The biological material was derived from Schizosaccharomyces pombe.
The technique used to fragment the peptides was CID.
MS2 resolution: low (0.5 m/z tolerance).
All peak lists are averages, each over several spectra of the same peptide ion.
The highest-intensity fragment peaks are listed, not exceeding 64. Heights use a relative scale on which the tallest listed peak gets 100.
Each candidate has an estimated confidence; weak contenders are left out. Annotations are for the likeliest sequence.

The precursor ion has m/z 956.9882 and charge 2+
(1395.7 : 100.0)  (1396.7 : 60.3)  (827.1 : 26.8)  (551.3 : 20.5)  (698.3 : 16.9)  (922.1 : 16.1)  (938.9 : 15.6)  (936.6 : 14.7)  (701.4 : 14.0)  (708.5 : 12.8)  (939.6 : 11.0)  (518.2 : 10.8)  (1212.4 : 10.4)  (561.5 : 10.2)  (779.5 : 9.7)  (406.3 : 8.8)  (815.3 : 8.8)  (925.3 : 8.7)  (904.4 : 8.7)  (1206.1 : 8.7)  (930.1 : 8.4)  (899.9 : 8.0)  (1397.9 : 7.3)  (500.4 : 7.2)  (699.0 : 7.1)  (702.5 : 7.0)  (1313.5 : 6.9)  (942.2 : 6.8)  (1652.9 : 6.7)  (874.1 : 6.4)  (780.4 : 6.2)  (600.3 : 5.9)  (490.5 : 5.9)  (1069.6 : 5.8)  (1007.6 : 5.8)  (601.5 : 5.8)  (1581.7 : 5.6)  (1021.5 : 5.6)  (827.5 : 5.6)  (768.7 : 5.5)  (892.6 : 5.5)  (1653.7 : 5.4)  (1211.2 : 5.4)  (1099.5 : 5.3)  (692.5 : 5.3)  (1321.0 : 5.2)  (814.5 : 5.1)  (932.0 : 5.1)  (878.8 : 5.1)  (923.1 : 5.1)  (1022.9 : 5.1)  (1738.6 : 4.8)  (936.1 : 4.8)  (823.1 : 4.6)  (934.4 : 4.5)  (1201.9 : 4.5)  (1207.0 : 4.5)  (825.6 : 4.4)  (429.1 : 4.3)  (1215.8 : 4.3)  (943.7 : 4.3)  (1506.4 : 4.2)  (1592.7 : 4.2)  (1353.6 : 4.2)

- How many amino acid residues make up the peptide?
  Length: 17 residues.

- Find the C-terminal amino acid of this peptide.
  Lysine (K)

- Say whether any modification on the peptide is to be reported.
  None to report.

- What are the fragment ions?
  561.5  y5
708.5  y6
779.5  y7
892.6  y8
1007.6  y9
1395.7  y12
698.3  y12(2+)
1581.7  y14
1652.9  y15
827.1  y15(2+)
518.2  b5
1021.5  b9
500.4  b5-H2O
490.5  a5
780.4  y7+i
1396.7  y12+i

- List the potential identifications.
  FIAGEPYQDIAFSIVDK
How sure: 99%

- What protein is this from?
  Splicing factor cactin (cay1, O14342), residues 467 to 483.

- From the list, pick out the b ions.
  b5 and b9.

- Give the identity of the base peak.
  m/z: 1395.7 | Ion: y12 | Description: the last 12 residues (PYQDIAFSIVDK), charge 1+